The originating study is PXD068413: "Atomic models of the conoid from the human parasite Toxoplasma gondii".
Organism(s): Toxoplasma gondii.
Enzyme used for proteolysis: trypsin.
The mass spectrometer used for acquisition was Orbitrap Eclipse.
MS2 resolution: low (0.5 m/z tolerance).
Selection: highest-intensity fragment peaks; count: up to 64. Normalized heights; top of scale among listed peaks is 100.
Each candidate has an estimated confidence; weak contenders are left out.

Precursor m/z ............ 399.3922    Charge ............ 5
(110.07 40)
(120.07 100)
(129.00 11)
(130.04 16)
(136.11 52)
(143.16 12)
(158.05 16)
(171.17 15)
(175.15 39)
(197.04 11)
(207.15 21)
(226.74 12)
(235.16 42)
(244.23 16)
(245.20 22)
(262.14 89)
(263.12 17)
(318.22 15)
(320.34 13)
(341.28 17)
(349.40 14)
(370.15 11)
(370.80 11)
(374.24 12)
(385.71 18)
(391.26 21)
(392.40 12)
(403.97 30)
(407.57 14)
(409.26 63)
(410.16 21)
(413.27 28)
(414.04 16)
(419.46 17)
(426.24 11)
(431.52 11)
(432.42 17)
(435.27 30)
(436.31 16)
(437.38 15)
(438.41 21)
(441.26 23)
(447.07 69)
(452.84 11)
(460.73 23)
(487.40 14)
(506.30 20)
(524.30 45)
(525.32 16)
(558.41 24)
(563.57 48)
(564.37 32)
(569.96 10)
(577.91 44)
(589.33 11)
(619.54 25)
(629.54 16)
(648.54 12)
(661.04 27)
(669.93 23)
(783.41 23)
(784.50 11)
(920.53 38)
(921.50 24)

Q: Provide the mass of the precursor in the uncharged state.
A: It is 1991.925 Da, since (m/z − 1.00728) × 5 gives that value.

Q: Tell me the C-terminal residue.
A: R (arginine).

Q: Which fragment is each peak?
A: 175.15 = y1, 262.14 = y2, 409.26 = y3, 524.30 = y4, 435.27 = b3, 783.41 = b6, 920.53 = b7, 460.73 = b7++, 577.91 = b9++, 244.23 = y2-H2O, 245.20 = y2-NH3, 391.26 = y3-H2O, 506.30 = y4-H2O, 669.93 = b11-H2O++, 110.07 = immonium H, 120.07 = immonium F, 136.11 = immonium Y, 410.16 = y3 M+1, 525.32 = y4 M+1, 784.50 = b6 M+1, 921.50 = b7 M+1

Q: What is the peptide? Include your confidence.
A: {"YRDQYGHPHTTLDFSR": "99%"}

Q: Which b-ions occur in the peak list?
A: b3, b6, b7 and b9.

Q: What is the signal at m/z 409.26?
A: m/z 409.26 represents y3, namely the last 3 residues (FSR), charge 1+.